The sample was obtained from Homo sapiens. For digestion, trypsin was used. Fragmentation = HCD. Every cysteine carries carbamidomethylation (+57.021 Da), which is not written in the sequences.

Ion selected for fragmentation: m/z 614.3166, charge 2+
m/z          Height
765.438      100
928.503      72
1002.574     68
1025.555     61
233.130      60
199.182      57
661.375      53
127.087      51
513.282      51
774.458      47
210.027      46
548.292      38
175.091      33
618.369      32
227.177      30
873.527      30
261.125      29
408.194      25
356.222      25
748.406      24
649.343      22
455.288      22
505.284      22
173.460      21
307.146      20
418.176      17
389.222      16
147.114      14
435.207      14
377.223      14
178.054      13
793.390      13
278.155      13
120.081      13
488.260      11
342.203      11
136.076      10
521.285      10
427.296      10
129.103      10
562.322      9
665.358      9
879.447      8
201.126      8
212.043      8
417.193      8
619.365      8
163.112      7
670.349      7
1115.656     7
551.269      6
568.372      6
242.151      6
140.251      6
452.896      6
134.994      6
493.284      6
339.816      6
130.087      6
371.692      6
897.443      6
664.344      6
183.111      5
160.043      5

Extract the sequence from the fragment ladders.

Precursor record: m/z 614.3166 | charge 2+ | neutral mass 1226.619 Da.

The y-ion series, read from the C-terminus, with a start of 19.018 (water plus a proton):
y1 147.114: +128.096 = K
y2 278.155: +131.041 = M
y3 377.223: +99.068 = V
y4 505.284: +128.061 = Q
y5 618.369: +113.085 = L/I
y6 765.438: +147.069 = F
y7 928.503: +163.065 = Y
y8 1025.555: +97.052 = P
Step from the last y ion to MH+: 202.07 = a gap that may be A + M, or D + S (this step gives no order)

Combined: {202.07}PYFLQVMK. These steps give only the mass of each gap. L stands for leucine or isoleucine, which have the same mass.

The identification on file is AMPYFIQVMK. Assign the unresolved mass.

AM accounts for the 202.07 gap (calc. 202.078).
Whole peptide: calculated 1226.619 Da, measured 1226.619.

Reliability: 99%
Interpreted peaks: immonium F (120.081); y1-H2O+ (129.103); y1-NH3+ (130.087); immonium Y (136.076); y1+ (147.114); a2+ (175.091); y2+ (278.155); y3+ (377.223); internal FIQ (389.222); internal PYF (408.194); y4-NH3+ (488.260); y4+ (505.284); y8++ (513.282); y5+ (618.369); internal PYFIQ (649.343); y6-NH3+ (748.406); y6+ (765.438); y7+ (928.503); y8+ (1025.555)